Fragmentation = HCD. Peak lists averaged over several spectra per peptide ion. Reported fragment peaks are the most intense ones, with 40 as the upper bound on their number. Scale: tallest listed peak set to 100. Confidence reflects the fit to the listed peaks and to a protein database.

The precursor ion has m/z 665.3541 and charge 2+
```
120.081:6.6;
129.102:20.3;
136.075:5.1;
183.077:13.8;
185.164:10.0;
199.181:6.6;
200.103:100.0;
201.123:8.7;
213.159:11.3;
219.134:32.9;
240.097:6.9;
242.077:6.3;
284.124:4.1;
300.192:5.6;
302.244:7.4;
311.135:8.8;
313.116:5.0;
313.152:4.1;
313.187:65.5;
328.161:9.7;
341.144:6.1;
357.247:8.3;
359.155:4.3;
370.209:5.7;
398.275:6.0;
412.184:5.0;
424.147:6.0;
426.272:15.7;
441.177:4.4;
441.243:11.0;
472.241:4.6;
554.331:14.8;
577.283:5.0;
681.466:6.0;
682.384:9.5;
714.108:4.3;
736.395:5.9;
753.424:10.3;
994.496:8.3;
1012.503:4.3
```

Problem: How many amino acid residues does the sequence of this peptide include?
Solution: It contains 13 residues.

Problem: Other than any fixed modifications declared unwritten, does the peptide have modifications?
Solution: Yes, the peptide bears deamidation on N9.

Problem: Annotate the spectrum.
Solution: y2 (219.134), y6 (577.283), b2 (200.103), b3 (313.187), b4 (426.272), b5 (554.331), b6 (682.384), b7 (753.424), b10 (1012.503), y2-H2O (201.123), y3-H2O (300.192), b2-NH3 (183.077), b7-NH3 (736.395), b10-H2O (994.496), a4 (398.275), int VL-CO (185.164), int VL (213.159), int QQA (328.161), int GN(deam)SV (359.155), int IQQ (370.209), int IQQA (441.243)

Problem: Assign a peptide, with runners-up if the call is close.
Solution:
#1 AQIIQQAGN(deam)SVLS, confident

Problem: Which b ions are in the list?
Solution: b2, b3, b4, b5, b6, b7 and b10.

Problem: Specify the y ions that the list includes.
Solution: y2 and y6.

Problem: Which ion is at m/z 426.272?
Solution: m/z 426.272 is b4: the first 4 residues (AQII), charge 1+.

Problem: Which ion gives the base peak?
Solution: m/z 200.103, ion b2, the first 2 residues (AQ), charge 1+.